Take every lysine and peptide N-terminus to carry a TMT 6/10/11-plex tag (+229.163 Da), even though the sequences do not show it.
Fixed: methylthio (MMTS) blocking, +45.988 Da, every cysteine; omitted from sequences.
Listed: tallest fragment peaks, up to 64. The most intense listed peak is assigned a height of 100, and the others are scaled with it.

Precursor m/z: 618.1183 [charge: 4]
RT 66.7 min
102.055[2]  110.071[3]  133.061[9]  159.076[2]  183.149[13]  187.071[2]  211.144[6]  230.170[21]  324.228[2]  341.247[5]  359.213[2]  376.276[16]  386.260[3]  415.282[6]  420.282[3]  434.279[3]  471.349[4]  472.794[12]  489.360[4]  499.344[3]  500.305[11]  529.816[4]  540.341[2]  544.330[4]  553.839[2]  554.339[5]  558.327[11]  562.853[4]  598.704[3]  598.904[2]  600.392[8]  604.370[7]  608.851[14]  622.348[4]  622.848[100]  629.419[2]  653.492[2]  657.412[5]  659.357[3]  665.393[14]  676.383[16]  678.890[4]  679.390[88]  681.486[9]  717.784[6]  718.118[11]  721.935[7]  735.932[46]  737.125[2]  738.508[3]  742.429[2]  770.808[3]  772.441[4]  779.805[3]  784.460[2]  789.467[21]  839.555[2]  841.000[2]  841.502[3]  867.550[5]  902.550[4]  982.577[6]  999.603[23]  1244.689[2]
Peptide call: ELKDNGELLPILKGEN
Assignment confidence: firm
Elemental formula: C102[13C]12H192N23[15N]3O33
Monoisotopic mass: 2468.4459 Da
Error: -0.7 ppm
Intensity explained: 79%
From protein: Glutaredoxin-3 (Glrx3, Q9CQM9)
Location: 322-337
Observed mass: 2468.444 Da
Residues whose order the peaks leave open: L2-K3, G14-E15
What each peak is:
imm(E): 102.055
y1: 133.061
int GE-CO: 159.076
int LP-CO: 183.149
int GE: 187.071
int LP: 211.144
intact tag: 230.170
int LLP: 324.228
b1: 359.213
b3(2+): 415.282
int LK: 471.349
b4(2+): 472.794
y7(2+): 500.305
b5(2+): 529.816
int KGE: 544.330
b6(2+): 558.327
b7(2+): 622.848
int LKGE: 657.412
y4-NH3: 659.357
y4: 676.383
b8(2+): 679.390
int PILK: 681.486
b13(3+): 717.784
b13(3+) isotope: 718.118
b9(2+): 735.932
int PILKG: 738.508
y5-NH3: 772.441
b15(3+): 779.805
b10(2+): 784.460
y5: 789.467
b11(2+): 841.000
b11(2+) isotope: 841.502
int PILKGE: 867.550
y6: 902.550
y7-NH3: 982.577
y7: 999.603
b7: 1244.689

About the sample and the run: Material from Mus musculus was analysed. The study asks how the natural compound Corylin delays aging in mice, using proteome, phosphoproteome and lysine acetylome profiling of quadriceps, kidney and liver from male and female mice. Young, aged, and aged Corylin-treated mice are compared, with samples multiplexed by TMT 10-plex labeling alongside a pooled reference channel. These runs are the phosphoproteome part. Experimental condition: strain: C57BL/6J; material: quadriceps muscle; extract: TiO2 phosphopeptide enrichment (acetyl-lysine flow-through); sex: female; mixed groups: young, aged, aged + Corylin, pooled reference. Digested with trypsin. These spectra were measured on Orbitrap Fusion Lumos.